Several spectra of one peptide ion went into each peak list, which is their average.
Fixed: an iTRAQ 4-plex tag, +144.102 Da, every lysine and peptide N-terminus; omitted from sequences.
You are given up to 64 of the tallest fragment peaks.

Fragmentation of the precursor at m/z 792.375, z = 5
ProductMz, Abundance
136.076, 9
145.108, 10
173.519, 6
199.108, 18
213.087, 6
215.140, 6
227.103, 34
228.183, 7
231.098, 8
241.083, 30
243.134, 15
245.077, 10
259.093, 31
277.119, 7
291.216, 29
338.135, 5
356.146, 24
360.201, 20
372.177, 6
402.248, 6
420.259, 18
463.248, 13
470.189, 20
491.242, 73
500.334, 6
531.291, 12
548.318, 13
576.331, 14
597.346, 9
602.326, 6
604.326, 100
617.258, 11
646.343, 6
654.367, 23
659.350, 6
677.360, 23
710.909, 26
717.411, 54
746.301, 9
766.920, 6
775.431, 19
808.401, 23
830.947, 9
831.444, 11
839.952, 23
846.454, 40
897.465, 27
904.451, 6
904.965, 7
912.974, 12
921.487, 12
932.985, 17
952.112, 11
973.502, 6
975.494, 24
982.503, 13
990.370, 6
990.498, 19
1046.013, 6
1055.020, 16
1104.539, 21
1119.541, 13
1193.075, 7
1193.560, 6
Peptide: SQMILEEEPEENFEEDADEELNKLMEQEK
Confidence: 0.99
Mods: only the fixed ones
Molecular formula: C159[13C]9H265N38[15N]3O64S2
Explained intensity: 92%
Stretches of unproven order: S1-Q2, P9-N12
Ions assigned: cleaved tag 145.108 | int. EP-CO 199.108 | int. LE-CO 215.140 | int. EP 227.103 | int. EE-CO 231.098 | int. EE-H2O 241.083 | int. LE 243.134 | int. ED 245.077 | int. EE 259.093 | int. FE 277.119 | y1 291.216 | int. EEP-H2O 338.135 | int. EEP 356.146 | b2 360.201 | int. LEE 372.177 | y2-H2O 402.248 | y2 420.259 | a3 463.248 | int. PEEN 470.189 | b3 491.242 | int. LNK 500.334 | y3-NH3 531.291 | y3 548.318 | a4 576.331 | y7++ 597.346 | b4 604.326 | int. PEENF 617.258 | y8++ 654.367 | y4-H2O 659.350 | y4 677.360 | y9++ 710.909 | b5 717.411 | int. PEENFE 746.301 | y10-NH3++ 766.920 | y10++ 775.431 | y5 808.401 | y11-H2O++ 830.947 | y11-NH3++ 831.444 | y11++ 839.952 | b6 846.454 | y12++ 897.465 | y6-NH3 904.451 | y6 921.487 | y13++ 932.985 | y21+++ 952.112 | b7 975.494 | y14++ 990.498 | y15-H2O++ 1046.013 | y15++ 1055.020 | b8 1104.539 | y16++ 1119.541 | y17++ 1193.075 | y17++ M+1 1193.560

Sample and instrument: The sample derives from Plasmodium falciparum. For these spectra the fragmentation method was HCD.